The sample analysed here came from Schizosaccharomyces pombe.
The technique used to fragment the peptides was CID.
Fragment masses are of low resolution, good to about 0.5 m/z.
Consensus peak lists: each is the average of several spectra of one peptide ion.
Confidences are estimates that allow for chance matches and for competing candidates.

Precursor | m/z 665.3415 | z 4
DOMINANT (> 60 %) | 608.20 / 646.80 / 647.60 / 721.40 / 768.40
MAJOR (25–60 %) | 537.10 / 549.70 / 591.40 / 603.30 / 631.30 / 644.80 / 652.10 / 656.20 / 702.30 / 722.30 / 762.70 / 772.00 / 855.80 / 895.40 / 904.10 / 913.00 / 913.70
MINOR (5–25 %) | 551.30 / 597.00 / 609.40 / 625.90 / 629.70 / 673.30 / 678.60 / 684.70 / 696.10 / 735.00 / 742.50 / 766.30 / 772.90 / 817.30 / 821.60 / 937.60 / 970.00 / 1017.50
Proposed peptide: ENIDTALLFVSQHLQDILAEM[Oxidation]NK 0.99
Mods: oxidation on M21
Matched intensity: 41%
Order not fixed by the main ion series: E1-I3, D4-L8, S11-H13, L14-Q15, E20-K23
Interpreted peaks: 537.10 = y4; 608.20 = y5; 721.40 = y6; 722.30 = y6 M+1; 735.00 = b13 2+; 768.40 = y20 3+; 772.00 = y13 2+; 817.30 = y7-NH3; 821.60 = y14 2+; 855.80 = b15 2+; 895.40 = y15 2+; 904.10 = b16-H2O 2+; 913.00 = b16 2+; 970.00 = b17 2+; 1017.50 = b9